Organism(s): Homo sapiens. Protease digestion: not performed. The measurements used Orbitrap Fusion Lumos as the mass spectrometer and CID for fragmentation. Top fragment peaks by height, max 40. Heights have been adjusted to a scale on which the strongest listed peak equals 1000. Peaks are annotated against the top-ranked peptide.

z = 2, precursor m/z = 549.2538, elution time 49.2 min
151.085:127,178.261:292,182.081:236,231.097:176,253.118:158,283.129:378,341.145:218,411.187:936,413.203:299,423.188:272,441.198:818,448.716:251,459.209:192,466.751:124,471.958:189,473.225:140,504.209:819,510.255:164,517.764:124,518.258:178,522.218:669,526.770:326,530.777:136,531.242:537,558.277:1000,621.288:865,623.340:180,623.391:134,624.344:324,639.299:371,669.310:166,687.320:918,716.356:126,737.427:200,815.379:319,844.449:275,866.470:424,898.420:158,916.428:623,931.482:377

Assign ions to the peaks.
ion	m/z
y1 +Y	182.08
y2 +T	283.13
y3 +Q	411.19
y5 +VE	639.30
b4	459.21
b5 +V	558.28
b6 +E	687.32
b7 +Q	815.38
b8 +T	916.43
y4-H2O	522.22
y5-H2O	621.29
b4-H2O	441.20
b6-H2O	669.31
b8-H2O	898.42
a2	231.10

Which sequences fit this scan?
EESIVEQTY
Match confidence: near certain, 99%

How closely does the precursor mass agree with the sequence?
We calculate m/z 549.2535, so the error is +0.6 ppm.

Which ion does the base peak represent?
The identity of the m/z 558.277 peak is b5: the first 5 residues (EESIV), charge 1+.

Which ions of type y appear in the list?
y1, y2, y3 and y5.

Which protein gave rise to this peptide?
GA-binding protein alpha chain (GABPA, Q06546), residues 24 to 32.